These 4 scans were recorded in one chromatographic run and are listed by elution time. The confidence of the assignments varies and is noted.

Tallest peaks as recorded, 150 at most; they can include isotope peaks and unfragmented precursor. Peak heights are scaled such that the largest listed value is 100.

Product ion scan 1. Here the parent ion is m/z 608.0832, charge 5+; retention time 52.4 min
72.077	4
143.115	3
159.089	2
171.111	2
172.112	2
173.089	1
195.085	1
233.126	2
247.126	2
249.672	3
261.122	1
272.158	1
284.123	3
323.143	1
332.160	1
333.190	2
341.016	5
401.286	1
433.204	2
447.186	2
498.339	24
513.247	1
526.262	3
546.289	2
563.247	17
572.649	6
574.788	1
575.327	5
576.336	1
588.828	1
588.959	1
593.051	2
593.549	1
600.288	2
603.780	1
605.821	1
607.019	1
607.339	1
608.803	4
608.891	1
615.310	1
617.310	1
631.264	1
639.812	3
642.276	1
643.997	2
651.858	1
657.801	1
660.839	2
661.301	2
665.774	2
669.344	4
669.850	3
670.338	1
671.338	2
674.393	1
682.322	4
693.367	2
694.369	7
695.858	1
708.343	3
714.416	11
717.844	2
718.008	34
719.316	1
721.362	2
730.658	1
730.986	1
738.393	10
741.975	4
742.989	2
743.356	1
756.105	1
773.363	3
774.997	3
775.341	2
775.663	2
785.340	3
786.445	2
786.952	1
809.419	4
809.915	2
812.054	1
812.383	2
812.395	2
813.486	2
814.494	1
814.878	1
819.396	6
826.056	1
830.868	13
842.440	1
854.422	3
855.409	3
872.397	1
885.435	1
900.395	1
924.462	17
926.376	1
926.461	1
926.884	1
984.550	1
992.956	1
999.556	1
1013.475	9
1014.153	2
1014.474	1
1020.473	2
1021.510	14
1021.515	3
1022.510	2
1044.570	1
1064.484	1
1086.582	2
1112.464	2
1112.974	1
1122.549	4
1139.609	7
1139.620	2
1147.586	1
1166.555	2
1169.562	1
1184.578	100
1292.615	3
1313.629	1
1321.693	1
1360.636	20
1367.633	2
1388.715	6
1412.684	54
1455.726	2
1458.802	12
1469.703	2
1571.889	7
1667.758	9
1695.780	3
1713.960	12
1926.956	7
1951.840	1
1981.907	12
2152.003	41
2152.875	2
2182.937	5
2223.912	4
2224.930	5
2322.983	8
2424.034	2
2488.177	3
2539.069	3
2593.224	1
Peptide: LMHNEDSDEHDEKGDVVSDAVTDPLIR (0.45); something else (0.55)
Labelled peaks:
ion	m/z
y4	498.339
y6	714.416
b21	2322.983
b20 13C	2224.930
b20+++	741.975
b20	2223.912
b23	2539.069
b21+++	774.997
y4++	249.672
b20++	1112.464
y7	813.486
b19	2152.875
y10	1086.582
b22	2424.034
b20++ 13C	1112.974
y3	401.286
y7 13C	814.494
b16++ 13C	926.884
y9	999.556
b16++	926.376

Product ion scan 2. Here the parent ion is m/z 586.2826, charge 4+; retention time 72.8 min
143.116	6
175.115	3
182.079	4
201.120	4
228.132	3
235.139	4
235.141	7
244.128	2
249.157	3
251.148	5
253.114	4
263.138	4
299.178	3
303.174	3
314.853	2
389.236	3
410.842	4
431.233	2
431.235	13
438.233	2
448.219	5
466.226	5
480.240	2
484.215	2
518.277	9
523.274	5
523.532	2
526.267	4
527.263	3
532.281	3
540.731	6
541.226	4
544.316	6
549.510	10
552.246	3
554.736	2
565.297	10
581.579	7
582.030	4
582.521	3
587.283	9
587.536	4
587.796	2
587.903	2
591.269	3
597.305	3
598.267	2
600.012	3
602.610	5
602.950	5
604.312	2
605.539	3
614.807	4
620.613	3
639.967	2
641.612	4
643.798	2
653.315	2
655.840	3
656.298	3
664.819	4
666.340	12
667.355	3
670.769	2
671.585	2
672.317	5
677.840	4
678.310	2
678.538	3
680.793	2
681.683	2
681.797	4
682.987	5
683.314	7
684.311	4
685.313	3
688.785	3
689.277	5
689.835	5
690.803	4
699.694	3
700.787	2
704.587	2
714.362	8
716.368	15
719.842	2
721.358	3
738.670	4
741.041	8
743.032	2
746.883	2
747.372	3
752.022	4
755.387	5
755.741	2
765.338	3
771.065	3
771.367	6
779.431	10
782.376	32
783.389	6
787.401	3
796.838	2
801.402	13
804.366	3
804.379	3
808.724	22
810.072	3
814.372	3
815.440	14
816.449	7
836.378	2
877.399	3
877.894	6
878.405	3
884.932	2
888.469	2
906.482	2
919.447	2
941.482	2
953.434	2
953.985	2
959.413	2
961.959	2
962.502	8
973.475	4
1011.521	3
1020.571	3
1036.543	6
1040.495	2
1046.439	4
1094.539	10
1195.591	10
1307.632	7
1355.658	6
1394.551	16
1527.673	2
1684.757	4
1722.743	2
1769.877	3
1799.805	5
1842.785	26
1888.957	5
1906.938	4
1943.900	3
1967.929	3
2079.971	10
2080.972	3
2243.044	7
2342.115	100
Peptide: VYINVPQDIMGSVTNEIQQR and a calcium ion in place of two protons (+37.947 Da), position not fixed by the fragments (0.40); something else (0.60)
Labelled peaks:
ion	m/z
precursor	2342.115
y3	431.235
y18	2079.971
y19	2243.044
a2	235.141
y4	544.316
y15++ 13C	877.894
b2	263.138
precursor-NH3++++	582.030
y18 13C	2080.972
y1	175.115
y15++	877.399
y6	787.401
y2	303.174
y18++	1040.495

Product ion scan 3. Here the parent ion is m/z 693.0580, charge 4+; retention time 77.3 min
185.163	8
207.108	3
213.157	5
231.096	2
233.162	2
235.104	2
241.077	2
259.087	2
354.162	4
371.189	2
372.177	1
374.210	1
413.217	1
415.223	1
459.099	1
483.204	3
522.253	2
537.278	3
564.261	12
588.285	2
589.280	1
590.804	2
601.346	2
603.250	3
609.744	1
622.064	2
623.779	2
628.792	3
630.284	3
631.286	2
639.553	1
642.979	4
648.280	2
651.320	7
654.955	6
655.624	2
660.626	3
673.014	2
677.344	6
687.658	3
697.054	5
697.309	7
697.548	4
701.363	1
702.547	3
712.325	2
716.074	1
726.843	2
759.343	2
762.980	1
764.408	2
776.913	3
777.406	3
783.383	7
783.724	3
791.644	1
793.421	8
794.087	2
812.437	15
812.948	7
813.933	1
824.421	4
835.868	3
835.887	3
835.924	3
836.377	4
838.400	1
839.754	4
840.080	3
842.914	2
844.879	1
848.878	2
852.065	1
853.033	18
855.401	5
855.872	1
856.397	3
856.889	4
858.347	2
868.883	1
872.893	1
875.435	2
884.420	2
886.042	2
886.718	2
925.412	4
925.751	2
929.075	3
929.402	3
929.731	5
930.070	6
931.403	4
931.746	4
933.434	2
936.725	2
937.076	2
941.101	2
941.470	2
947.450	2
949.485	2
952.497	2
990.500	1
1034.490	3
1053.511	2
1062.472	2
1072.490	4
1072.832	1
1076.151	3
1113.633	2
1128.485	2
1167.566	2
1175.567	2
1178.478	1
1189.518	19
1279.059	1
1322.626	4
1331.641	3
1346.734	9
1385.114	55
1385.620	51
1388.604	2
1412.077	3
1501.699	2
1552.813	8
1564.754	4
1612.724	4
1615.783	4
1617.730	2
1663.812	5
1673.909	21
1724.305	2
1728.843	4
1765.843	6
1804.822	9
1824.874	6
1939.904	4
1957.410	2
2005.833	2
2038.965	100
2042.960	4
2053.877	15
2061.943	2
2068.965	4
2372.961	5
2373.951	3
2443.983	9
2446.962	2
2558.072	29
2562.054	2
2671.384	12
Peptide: IVLASGDVEEC(cam)IYDSMNALNYAQR + a calcium ion in place of two protons (+37.947 Da) (site open) (0.40); something else (0.60)
Labelled peaks:
ion	m/z
precursor++	1385.114
precursor++ 13C	1385.620
y21	2443.983
a2	185.163
y5	651.320
y20	2372.961
b2	213.157
y4	537.278
y20 13C	2373.951
y10	1167.566
y8	949.485
y6	764.408
b18	2005.833
y3	374.210
y20-NH3++	1178.478
y22++	1279.059

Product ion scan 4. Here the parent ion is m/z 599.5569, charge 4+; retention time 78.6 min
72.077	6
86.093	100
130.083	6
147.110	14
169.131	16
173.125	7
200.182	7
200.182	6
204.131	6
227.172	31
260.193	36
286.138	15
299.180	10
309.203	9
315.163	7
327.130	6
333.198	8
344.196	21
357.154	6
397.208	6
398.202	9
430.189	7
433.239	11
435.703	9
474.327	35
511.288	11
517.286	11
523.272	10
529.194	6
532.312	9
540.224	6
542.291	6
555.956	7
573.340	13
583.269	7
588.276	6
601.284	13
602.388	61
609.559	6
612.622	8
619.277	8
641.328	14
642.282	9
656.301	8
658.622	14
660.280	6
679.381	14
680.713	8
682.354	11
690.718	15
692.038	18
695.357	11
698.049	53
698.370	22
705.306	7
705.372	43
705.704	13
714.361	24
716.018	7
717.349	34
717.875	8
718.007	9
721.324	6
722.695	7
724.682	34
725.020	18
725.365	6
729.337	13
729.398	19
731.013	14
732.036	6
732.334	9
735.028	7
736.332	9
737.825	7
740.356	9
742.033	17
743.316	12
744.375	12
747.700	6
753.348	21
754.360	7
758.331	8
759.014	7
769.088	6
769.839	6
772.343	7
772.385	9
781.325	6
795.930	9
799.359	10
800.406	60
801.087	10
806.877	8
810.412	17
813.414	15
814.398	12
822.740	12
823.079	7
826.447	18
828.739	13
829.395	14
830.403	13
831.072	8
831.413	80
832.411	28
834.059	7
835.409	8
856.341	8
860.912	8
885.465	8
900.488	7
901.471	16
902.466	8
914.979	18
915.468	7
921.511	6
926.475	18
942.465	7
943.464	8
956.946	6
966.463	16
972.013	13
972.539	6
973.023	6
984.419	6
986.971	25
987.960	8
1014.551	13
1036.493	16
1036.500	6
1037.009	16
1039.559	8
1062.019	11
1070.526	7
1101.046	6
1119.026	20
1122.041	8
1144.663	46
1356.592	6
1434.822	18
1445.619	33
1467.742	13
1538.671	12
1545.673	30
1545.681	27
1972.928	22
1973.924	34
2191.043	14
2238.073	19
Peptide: LIPVSNLIAIDFGEDEVVTQGK and a calcium ion in place of two protons (+37.947 Da), position not fixed by the fragments (0.25); something else (0.75)
Labelled peaks:
ion	m/z
y18 13C	1973.924
b2	227.172
y14	1545.673
y18++	986.971
y18	1972.928
y19++	1036.493
y1	147.110
y4	433.239
y5	532.312
y17++	943.464
y3-NH3	315.163
y13++	737.825
y2	204.131

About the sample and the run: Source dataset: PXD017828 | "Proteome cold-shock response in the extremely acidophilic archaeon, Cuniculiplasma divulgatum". Material from Cuniculiplasma divulgatum was analysed. The study asks how the acidophilic archaeon Cuniculiplasma divulgatum responds to a short cold shock. Triplicate exponential cultures grown at 37 °C were split; one half was placed at 0 °C for 3 h while the other half stayed at 37 °C, and intracellular proteomes were compared by label-free quantification. Cells bead-beaten in ammonium bicarbonate with protease inhibitors; RapiGest denaturation, DTT/iodoacetamide, overnight trypsin digestion; glycophosphorylase B standard spiked; nanoACQUITY UPLC with SYNAPT G2-Si label-free quantification. The sample: strain: S5 (JCM 30642T); material: cells; medium: modified DSMZ medium 88. Proteins were cut into peptides with trypsin.